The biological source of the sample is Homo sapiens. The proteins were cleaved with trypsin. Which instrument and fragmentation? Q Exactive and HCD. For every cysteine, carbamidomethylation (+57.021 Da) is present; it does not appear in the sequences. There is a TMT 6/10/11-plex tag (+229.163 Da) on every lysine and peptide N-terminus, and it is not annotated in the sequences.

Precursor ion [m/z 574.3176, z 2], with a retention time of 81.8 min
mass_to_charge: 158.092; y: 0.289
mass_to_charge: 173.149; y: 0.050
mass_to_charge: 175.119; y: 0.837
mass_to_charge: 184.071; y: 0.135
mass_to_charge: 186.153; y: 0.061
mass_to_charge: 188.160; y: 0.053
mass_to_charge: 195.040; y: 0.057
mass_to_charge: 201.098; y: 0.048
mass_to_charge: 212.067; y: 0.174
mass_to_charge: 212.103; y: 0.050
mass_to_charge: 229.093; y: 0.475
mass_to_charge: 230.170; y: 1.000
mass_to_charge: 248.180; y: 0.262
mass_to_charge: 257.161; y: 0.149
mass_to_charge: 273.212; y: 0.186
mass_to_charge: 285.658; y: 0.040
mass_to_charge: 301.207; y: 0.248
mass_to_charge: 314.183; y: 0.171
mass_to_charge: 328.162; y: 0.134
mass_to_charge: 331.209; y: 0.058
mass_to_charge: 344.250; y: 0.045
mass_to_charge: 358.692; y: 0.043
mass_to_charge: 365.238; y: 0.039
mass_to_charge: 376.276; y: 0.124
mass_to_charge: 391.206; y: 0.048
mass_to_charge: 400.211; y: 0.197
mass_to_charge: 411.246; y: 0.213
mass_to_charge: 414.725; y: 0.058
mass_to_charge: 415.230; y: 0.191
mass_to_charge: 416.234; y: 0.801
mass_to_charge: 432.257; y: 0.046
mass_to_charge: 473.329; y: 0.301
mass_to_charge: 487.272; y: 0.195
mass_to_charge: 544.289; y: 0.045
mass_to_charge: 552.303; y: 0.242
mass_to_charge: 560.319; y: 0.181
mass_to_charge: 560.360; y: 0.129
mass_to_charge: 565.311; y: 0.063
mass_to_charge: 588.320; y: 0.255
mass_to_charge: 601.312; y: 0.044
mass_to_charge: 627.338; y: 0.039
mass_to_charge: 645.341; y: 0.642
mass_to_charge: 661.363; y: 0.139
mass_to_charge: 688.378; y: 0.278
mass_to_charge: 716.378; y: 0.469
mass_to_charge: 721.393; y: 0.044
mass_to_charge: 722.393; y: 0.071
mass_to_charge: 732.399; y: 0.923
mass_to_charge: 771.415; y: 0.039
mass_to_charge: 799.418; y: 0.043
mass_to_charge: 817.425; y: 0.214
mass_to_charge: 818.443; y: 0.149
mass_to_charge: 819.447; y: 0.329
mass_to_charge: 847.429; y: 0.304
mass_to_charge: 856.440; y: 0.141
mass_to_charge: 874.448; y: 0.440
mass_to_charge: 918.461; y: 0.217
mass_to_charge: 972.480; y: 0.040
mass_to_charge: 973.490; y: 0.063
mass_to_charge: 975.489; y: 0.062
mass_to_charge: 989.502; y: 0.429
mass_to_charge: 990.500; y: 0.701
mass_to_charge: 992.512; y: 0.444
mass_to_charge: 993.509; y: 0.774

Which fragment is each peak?
y1-NH3 (158.092) | y1 (175.119) | cleaved tag (230.170) | y2-NH3 (257.161) | a1 (273.212) | b1 (301.207) | y3-NH3 (314.183) | y3 (331.209) | y4-NH3 (415.230) | b2 (416.234) | y4 (432.257) | b3 (487.272) | y6 (560.319) | precursor-H2O²⁺ (565.311) | b4 (588.320) | b5 (645.341) | y7 (661.363) | a6 (688.378) | b6 (716.378) | y8 (732.399) | b7-H2O (799.418) | b7 (817.425) | y9 (847.429) | b8-H2O (856.440) | b8 (874.448)

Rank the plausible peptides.
ADATGATGVR (99%)

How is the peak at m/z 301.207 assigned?
m/z 301.207 is assigned as b1, that is, the first residue (A), charge 1+.

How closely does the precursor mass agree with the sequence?
The calculated value is m/z 574.3171, and the resulting error is +0.9 ppm.

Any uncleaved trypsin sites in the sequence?
No site was missed.

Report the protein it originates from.
Kinesin-like protein KIF16B (KIF16B, Q96L93), residues 259 to 268.